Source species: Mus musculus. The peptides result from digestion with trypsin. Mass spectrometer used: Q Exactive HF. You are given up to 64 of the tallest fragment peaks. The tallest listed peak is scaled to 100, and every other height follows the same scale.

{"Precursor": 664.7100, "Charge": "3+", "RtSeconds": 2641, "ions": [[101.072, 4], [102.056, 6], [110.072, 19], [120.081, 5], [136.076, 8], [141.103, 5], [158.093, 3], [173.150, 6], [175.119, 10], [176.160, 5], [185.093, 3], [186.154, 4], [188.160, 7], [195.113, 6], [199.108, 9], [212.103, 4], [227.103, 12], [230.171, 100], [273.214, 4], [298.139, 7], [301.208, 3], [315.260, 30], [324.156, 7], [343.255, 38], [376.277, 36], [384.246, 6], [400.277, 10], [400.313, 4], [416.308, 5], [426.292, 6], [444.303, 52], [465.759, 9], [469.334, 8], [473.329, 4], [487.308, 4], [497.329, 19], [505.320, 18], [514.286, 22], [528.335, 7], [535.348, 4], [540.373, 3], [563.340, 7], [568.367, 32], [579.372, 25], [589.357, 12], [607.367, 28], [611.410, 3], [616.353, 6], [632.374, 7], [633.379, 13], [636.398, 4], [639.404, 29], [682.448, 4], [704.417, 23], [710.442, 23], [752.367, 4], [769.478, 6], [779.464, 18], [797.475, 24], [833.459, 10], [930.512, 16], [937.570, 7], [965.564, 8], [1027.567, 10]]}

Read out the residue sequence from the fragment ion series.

Given a precursor m/z of 664.7100 and a charge of 3+, the neutral mass equals 1991.108 Da.

In the y series, reading runs from the C-terminus and begins at water plus a proton (19.018):
y1 376.277: +357.259 = K(+229.16)
y2 505.320: +129.043 = E
y3 633.379: +128.059 = Q
y4 704.417: +71.038 = A
y5 833.459: +129.042 = E
y6 930.512: +97.053 = P
y7 1027.567: +97.055 = P
The gap from the last y ion to the whole peptide (MH+) is 964.55, which corresponds to an unread stretch

b series read N-terminus first; origin at a proton (1.007):
b2 384.246: +383.239 = tentatively G + P, after taking off the terminal +229.16, order unknown
b3 497.329: +113.083 = L/I
b4 568.367: +71.038 = A
b5 639.404: +71.037 = A
b6 710.442: +71.038 = A
b7 797.475: +87.033 = S
b9 965.564: +168.089 = tentatively A + P, order unknown

Partial sequence: <383.239>LAAAS<168.089>PPEAQEK(+229.16). I and L are not distinguished.

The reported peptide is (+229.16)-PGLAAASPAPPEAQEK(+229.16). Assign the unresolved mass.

- (+229.16)-PG: calculated 383.237, observed 383.239
- PA: calculated 168.090, observed 168.089
The peptide's calculated mass is 1991.109 Da.

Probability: 0.99
Ion assignments:
376.277	y1
505.320	y2
633.379	y3
704.417	y4
833.459	y5
930.512	y6
465.759	y6^2
1027.567	y7
514.286	y7^2
384.246	b2
497.329	b3
568.367	b4
639.404	b5
710.442	b6
797.475	b7
965.564	b9
487.308	y2-18
616.353	y3-17
779.464	b7-18
469.334	a3
540.373	a4
611.410	a5
682.448	a6
769.478	a7
937.570	a9
298.139	int(PEA)
324.156	int(PPE)
101.072	imm Q
102.056	imm E
230.171	cleaved tag